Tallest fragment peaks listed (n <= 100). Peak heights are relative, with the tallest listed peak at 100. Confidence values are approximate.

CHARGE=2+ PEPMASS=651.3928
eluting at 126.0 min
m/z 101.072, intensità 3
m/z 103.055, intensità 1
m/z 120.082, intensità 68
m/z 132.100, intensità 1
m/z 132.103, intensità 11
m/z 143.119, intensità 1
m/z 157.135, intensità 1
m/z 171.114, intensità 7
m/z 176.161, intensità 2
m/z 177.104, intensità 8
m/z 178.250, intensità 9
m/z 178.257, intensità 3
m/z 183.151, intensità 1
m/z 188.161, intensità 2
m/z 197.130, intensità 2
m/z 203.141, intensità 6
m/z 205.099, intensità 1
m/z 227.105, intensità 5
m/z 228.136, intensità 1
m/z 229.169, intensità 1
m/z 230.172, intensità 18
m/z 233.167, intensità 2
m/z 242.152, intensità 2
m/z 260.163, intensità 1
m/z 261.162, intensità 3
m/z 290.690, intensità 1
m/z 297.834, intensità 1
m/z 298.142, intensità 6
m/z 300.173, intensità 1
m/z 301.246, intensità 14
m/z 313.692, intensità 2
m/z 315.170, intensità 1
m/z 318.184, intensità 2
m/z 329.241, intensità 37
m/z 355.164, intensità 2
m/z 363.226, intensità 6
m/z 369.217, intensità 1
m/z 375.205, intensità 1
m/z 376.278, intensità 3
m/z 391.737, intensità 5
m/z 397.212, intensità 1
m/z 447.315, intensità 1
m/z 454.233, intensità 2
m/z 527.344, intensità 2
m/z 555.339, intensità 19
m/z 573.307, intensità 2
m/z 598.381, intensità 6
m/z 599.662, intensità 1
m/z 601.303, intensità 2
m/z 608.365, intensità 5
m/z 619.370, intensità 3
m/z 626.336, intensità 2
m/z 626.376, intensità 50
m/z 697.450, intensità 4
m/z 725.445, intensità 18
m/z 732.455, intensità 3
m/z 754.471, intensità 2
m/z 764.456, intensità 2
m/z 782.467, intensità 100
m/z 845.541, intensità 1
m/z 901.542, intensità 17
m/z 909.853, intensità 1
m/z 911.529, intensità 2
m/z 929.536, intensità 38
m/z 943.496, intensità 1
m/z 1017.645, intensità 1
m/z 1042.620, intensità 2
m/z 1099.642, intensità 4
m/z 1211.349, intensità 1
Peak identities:
132.103 y(1) +L
203.141 y(2) +A
260.163 y(3) +G
329.241 b(1) +[+229.1629]-V
555.339 b(3) +PE
626.376 b(4) +A
725.445 b(5) +V
782.467 b(6) +G
929.536 b(7) +F
1042.620 b(8) +L
1099.642 b(9) +G
242.152 y(3)-H2O
608.365 b(4)-H2O
764.456 b(6)-H2O
911.529 b(7)-H2O
301.246 a(1)
527.344 a(3)
598.381 a(4)
697.450 a(5)
754.471 a(6)
901.542 a(7)
143.119 AV-CO internal
171.114 AV internal
177.104 GF-CO internal
205.099 GF internal
227.105 PE internal
228.136 AVG internal
233.167 FL-CO internal
261.162 FL internal
298.142 PEA internal
318.184 GFL internal
375.205 AVGF internal
397.212 PEAV internal
454.233 PEAVG internal
601.303 PEAVGF internal
120.082 imm(F)
230.172 whole tag
Top hit: [+229.1629]-VPEAVGFLGAL (0.99)
Modified residues: a TMT 6/10/11-plex tag on the N-terminus
Elemental formula: C59[13C]4H101N12[15N]O16
Precursor error: +9.0 ppm
Backbone bonds with an ion: 9 of 10
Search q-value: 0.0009
Termini: one end was not made by the enzyme
Residues whose order the peaks leave open: P2-E3

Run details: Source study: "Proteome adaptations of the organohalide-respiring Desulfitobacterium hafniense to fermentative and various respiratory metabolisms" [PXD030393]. The sample was obtained from Desulfitobacterium hafniense DCB-2. Experimental condition: strain: DCB-2; material: cells; extract: OFF-Gel peptide fraction; fraction: 01. The sample was digested using trypsin. MS instrument: Orbitrap Fusion Lumos | fragmentation: HCD.